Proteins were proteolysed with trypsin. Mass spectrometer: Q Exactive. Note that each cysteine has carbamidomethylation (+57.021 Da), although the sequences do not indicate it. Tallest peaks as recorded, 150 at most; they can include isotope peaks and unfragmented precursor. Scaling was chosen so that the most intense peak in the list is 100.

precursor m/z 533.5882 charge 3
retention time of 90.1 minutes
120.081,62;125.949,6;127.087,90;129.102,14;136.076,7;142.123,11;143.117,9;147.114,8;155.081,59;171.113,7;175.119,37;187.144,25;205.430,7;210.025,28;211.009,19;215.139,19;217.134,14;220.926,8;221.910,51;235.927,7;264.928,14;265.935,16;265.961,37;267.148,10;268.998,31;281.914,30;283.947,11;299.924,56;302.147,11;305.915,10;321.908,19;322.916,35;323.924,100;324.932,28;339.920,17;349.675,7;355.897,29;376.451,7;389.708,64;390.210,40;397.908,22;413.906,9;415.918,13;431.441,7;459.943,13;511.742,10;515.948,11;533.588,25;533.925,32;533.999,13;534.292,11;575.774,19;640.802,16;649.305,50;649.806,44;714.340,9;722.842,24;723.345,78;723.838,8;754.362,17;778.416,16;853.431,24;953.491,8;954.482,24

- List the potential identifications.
    GPFFQEDHYFRR: very high

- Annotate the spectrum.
  127.09 is a2, 389.71 is y5 2+, 120.08 is imm F, 155.08 is b2, 649.31 is y9 2+, 649.81 is y9 2+ 13C, 390.21 is y5 2+ 13C, 175.12 is y1, 533.93 is parent 3+ 13C, 533.59 is parent 3+, 722.84 is y10 2+, 575.77 is y8 2+, 640.80 is y9-NH3 2+, 778.42 is y5, 302.15 is b3, 511.74 is y7 2+, 136.08 is imm Y

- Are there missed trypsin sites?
  Missed sites: 1, after R11.